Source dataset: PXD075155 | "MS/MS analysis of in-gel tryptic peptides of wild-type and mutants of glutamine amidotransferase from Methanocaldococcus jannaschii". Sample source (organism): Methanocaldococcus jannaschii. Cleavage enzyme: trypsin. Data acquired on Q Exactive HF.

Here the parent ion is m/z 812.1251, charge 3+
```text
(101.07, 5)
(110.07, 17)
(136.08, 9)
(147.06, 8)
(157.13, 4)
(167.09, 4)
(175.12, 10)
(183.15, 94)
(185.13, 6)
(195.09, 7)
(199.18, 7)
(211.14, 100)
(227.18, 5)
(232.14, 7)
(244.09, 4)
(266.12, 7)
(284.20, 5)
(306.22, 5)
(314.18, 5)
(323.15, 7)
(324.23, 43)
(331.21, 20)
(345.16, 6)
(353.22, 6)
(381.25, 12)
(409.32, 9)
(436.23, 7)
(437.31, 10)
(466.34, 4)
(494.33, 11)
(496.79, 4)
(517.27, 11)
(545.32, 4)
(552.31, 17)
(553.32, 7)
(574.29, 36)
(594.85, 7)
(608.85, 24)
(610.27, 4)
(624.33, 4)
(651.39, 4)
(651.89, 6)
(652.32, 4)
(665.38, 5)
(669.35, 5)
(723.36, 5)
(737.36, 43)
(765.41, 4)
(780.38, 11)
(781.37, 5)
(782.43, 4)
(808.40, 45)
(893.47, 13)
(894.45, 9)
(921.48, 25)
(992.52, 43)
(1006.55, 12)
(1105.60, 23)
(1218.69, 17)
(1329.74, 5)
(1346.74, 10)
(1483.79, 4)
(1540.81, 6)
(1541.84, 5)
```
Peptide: LPILGIC(+71.04)LGHQLIALAYGGEVGR, probability 0.70 / another sequence or form, probability 0.30
Annotated peaks:
```text
(101.07, 5) (imm(Q))
(110.07, 17) (imm(H))
(136.08, 9) (imm(Y))
(147.06, 8) (none)
(157.13, 4) (int IA-CO)
(167.09, 4) (int GH-CO)
(175.12, 10) (y1)
(183.15, 94) (a2)
(185.13, 6) (int IA)
(195.09, 7) (int GH)
(199.18, 7) (int IL-CO)
(211.14, 100) (b2)
(227.18, 5) (int IL)
(232.14, 7) (y2)
(244.09, 4) (int GGE)
(266.12, 7) (int HQ)
(284.20, 5) (int ILG)
(306.22, 5) (b3-H2O)
(314.18, 5) (y3-NH3)
(323.15, 7) (int GHQ)
(324.23, 43) (b3)
(331.21, 20) (y3)
(345.16, 6) (int GIC(+71.04))
(353.22, 6) (none)
(381.25, 12) (int PILG)
(409.32, 9) (a4)
(436.23, 7) (int LGHQ)
(437.31, 10) (b4)
(466.34, 4) (a5)
(494.33, 11) (b5)
(496.79, 4) (none)
(517.27, 11) (y5)
(545.32, 4) (none)
(552.31, 17) (none)
(553.32, 7) (none)
(574.29, 36) (y6)
(594.85, 7) (none)
(608.85, 24) (b11²⁺)
(610.27, 4) (none)
(624.33, 4) (none)
(651.39, 4) (none)
(651.89, 6) (none)
(652.32, 4) (none)
(665.38, 5) (b12²⁺)
(669.35, 5) (none)
(723.36, 5) (none)
(737.36, 43) (y7)
(765.41, 4) (none)
(780.38, 11) (none)
(781.37, 5) (none)
(782.43, 4) (none)
(808.40, 45) (y8)
(893.47, 13) (none)
(894.45, 9) (none)
(921.48, 25) (y9)
(992.52, 43) (y10)
(1006.55, 12) (none)
(1105.60, 23) (y11)
(1218.69, 17) (y12)
(1329.74, 5) (none)
(1346.74, 10) (y13)
(1483.79, 4) (y14)
(1540.81, 6) (y15)
(1541.84, 5) (none)
```